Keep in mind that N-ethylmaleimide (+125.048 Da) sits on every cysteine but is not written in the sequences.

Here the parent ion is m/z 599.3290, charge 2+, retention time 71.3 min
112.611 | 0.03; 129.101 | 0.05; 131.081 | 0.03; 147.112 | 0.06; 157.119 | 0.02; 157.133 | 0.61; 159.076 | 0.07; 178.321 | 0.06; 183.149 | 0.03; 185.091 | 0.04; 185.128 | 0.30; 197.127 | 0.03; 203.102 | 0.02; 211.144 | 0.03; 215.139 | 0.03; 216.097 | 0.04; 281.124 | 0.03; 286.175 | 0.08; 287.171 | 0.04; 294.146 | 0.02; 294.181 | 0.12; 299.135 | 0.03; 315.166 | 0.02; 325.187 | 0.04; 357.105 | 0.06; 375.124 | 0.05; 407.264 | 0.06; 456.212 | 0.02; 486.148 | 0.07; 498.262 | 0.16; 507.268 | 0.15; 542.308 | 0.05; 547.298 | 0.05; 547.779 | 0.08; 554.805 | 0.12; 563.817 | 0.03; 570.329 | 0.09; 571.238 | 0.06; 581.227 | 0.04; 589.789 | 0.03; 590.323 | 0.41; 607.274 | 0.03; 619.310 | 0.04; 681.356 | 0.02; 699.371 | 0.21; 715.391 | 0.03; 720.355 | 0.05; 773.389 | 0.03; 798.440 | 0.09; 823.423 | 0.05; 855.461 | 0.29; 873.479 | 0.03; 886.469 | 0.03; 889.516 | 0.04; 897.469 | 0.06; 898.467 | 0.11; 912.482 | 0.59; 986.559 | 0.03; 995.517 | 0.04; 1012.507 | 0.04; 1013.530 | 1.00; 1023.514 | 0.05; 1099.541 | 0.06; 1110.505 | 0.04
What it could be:
1. ALTGGVEYLFK 0.99
Elemental formula: C57H88N12O16
What each peak is:
112.611 | 0.03 unassigned; 129.101 | 0.05 y1-H2O; 131.081 | 0.03 int TG-CO; 147.112 | 0.06 y1; 157.119 | 0.02 unassigned; 157.133 | 0.61 a2; 159.076 | 0.07 int TG; 178.321 | 0.06 unassigned; 183.149 | 0.03 unassigned; 185.091 | 0.04 unassigned; 185.128 | 0.30 b2; 197.127 | 0.03 int LT-H2O; 203.102 | 0.02 unassigned; 211.144 | 0.03 unassigned; 215.139 | 0.03 int LT; 216.097 | 0.04 int TGG; 281.124 | 0.03 unassigned; 286.175 | 0.08 b3; 287.171 | 0.04 unassigned; 294.146 | 0.02 unassigned; 294.181 | 0.12 y2; 299.135 | 0.03 unassigned; 315.166 | 0.02 int TGGV; 325.187 | 0.04 b4-H2O; 357.105 | 0.06 unassigned; 375.124 | 0.05 unassigned; 407.264 | 0.06 y3; 456.212 | 0.02 unassigned; 486.148 | 0.07 unassigned; 498.262 | 0.16 y9-H2O(2+); 507.268 | 0.15 y9(2+); 542.308 | 0.05 unassigned; 547.298 | 0.05 unassigned; 547.779 | 0.08 unassigned; 554.805 | 0.12 y10-H2O(2+); 563.817 | 0.03 unassigned; 570.329 | 0.09 y4; 571.238 | 0.06 unassigned; 581.227 | 0.04 unassigned; 589.789 | 0.03 unassigned; 590.323 | 0.41 precursor-H2O(2+); 607.274 | 0.03 unassigned; 619.310 | 0.04 unassigned; 681.356 | 0.02 y5-H2O; 699.371 | 0.21 y5; 715.391 | 0.03 unassigned; 720.355 | 0.05 unassigned; 773.389 | 0.03 b8-H2O; 798.440 | 0.09 y6; 823.423 | 0.05 unassigned; 855.461 | 0.29 y7; 873.479 | 0.03 unassigned; 886.469 | 0.03 b9-H2O; 889.516 | 0.04 unassigned; 897.469 | 0.06 unassigned; 898.467 | 0.11 unassigned; 912.482 | 0.59 y8; 986.559 | 0.03 unassigned; 995.517 | 0.04 y9-H2O; 1012.507 | 0.04 unassigned; 1013.530 | 1.00 y9; 1023.514 | 0.05 unassigned; 1099.541 | 0.06 unassigned; 1110.505 | 0.04 unassigned

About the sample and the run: The study's record names Yarrowia lipolytica and Rhodotorula toruloides. Sample conditions: strain: IFO0880; material: cells; method: label-free data-dependent acquisition, Orbitrap Fusion Lumos. Cleaved with trypsin. The peptide ions were fragmented by HCD.